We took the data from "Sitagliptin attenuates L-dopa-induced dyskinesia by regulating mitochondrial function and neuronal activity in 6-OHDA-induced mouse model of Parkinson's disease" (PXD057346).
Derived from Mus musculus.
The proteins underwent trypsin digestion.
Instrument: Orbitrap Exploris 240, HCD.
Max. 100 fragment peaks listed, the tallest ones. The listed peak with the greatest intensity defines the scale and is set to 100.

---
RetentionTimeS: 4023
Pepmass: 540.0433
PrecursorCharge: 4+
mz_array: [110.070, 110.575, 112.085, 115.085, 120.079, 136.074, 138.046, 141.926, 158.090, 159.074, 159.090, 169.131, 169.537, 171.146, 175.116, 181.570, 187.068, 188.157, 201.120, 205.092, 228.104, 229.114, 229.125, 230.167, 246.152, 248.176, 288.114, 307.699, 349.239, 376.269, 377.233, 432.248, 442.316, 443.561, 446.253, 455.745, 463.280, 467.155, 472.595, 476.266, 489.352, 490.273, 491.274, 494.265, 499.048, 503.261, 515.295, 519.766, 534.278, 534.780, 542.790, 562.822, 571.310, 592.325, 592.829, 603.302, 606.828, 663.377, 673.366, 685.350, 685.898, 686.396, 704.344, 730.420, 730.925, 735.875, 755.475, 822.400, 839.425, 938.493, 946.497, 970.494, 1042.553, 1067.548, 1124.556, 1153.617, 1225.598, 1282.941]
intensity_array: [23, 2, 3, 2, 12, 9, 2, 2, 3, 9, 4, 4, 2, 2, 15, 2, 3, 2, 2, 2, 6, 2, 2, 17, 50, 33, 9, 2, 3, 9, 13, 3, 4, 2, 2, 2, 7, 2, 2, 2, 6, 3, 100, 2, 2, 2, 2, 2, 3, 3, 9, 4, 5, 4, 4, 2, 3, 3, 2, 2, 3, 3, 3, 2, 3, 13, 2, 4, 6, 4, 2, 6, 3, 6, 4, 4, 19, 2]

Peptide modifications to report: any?
Yes, namely a TMT 6/10/11-plex tag on the N-terminus.

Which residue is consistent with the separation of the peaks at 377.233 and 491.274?
Gap: 114.041 | Match: asparagine (N) | Residue mass: 114.043

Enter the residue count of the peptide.
17 residues.

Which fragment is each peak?
175.116: y1 +R, 246.152: y2 +A, 571.310: y5 +PLD, 494.265: y8^2 +PRY, 542.790: y9^2 +P, 592.325: y10^2 +V, 685.350: y12^2 +GE, 735.875: y13^2 +T, 377.233: b1 +(tmt)-F, 491.274: b2 +N, 158.090: y1-NH3, 229.125: y2-NH3, 970.494: y8-NH3, 1067.548: y9-NH3, 534.278: y9-NH3^2, 349.239: a1, 463.280: a2, 159.074: internal-TG, 187.068: internal-GE, 201.120: internal-VT, 229.114: internal-EV, 288.114: internal-TGE, 112.085: Imm-R-NH3, 120.079: Imm-F, 136.074: Imm-Y, 230.167: cleaved tag, 534.780: y9-NH3^2 iso1, 592.829: y10^2 iso1

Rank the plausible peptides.
(tmt)-FNPVTGEVPPRYPLDAR, 0.90

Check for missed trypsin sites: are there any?
The number of missed sites is 1: after R11.

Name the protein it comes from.
Hemopexin (Hpx, Q91X72), residues 208 to 224; number of other genes with the same peptide: 1.

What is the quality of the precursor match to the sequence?
The calculated m/z is 540.0468, so the error is -6.5 ppm.